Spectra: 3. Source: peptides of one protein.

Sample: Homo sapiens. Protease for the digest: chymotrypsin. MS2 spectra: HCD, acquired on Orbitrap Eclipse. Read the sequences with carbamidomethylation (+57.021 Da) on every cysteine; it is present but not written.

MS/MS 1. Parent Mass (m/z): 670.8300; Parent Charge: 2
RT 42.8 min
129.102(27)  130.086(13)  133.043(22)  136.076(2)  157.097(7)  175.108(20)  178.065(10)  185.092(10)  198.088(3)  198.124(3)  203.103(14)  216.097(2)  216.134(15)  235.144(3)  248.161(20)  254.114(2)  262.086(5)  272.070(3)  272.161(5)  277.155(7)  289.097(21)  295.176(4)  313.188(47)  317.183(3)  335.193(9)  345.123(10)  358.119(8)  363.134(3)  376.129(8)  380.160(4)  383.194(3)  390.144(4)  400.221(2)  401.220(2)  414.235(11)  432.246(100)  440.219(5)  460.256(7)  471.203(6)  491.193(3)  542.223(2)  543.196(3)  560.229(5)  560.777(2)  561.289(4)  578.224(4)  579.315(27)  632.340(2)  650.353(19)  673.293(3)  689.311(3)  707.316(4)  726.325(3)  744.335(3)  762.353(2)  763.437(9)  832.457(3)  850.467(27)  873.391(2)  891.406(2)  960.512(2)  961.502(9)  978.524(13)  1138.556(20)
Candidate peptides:
* TTCQSIAFPSKT, probability 0.99
Marked peaks: 133.043: imm(C(cam)); 175.108: a2; 185.092: b2-H2O; 198.088: int(QS-H2O); 198.124: int(SK-H2O); 203.103: b2; 216.097: int(QS); 216.134: int(SK); 248.161: y2; 262.086: int(TC); 272.161: int(SIA); 289.097: int(CQ); 295.176: int(PSK-H2O); 313.188: int(PSK); 317.183: y3-H2O; 335.193: y3; 345.123: b3-H2O; 358.119: int(CQS-H2O); 363.134: b3; 376.129: int(CQS); 390.144: int(TCQ); 400.221: int(QSIA); 414.235: y4-H2O; 432.246: y4; 460.256: int(FPSK); 491.193: b4; 560.777: y10-H2O²⁺; 578.224: b5; 579.315: y5; 632.340: y6-H2O; 650.353: y6; 673.293: b6-H2O; 744.335: b7-H2O; 762.353: b7; 763.437: y7; 832.457: y8-H2O; 850.467: y8; 891.406: b8-H2O; 960.512: y9-H2O; 961.502: y9-NH3; 978.524: y9; 1138.556: y10

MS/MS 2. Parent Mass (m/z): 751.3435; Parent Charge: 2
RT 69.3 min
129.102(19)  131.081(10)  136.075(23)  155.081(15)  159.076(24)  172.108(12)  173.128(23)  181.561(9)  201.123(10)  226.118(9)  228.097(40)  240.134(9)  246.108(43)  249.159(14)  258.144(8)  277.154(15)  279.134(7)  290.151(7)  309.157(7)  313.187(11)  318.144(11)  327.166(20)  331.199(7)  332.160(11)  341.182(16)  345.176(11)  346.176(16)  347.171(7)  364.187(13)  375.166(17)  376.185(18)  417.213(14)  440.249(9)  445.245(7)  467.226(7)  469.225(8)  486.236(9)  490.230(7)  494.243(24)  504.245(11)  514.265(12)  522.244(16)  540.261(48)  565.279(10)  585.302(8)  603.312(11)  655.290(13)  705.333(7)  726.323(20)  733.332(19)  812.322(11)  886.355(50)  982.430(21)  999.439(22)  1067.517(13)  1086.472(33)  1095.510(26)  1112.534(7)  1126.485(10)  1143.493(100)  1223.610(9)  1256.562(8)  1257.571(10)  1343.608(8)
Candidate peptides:
* SASIGSLCADARMY, probability 0.99
Marked peaks: 131.081: a2; 136.075: imm(Y); 159.076: b2; 173.128: int(SI-CO); 201.123: int(SI); 228.097: b3-H2O; 240.134: int(SIG-H2O); 246.108: b3; 258.144: int(SIG); 341.182: b4-H2O; 345.176: int(SIGS); 469.225: y3; 540.261: y4; 655.290: y5; 726.323: y6; 886.355: y7; 999.439: y8; 1086.472: y9; 1143.493: y10; 1343.608: y12

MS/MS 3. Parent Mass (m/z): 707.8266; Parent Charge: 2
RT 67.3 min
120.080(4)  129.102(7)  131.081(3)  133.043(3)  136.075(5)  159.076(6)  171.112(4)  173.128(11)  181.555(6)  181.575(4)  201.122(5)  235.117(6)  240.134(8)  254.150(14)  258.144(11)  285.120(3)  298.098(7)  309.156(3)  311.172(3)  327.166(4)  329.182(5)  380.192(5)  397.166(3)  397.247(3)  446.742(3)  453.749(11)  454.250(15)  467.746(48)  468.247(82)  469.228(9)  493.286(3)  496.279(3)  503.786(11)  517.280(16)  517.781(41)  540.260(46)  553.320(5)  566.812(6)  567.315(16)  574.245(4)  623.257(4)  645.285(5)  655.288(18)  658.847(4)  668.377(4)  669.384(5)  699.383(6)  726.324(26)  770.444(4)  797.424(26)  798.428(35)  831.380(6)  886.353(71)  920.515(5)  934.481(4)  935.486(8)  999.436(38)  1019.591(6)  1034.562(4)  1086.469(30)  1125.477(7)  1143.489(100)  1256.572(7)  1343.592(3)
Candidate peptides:
* ASIGSLCADARMY, probability 0.99
Marked peaks: 131.081: a2; 133.043: imm(C(cam)); 136.075: imm(Y); 159.076: b2; 171.112: int(IG); 173.128: int(SI-CO); 201.122: int(SI); 240.134: int(SIG-H2O); 254.150: b3-H2O; 258.144: int(SIG); 311.172: b4-H2O; 329.182: b4; 540.260: y4; 655.288: y5; 726.324: y6; 886.353: y7; 999.436: y8; 1086.469: y9; 1125.477: y10-H2O; 1143.489: y10; 1256.572: y11

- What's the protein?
  Myelin proteolipid protein (PLP1, P60201).

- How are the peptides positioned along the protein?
  TTCQSIAFPSKT (182-193), SASIGSLCADARMY (194-207), ASIGSLCADARMY (195-207).

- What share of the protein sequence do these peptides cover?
  The coverage comes to 26 of 277 residues, or 9%.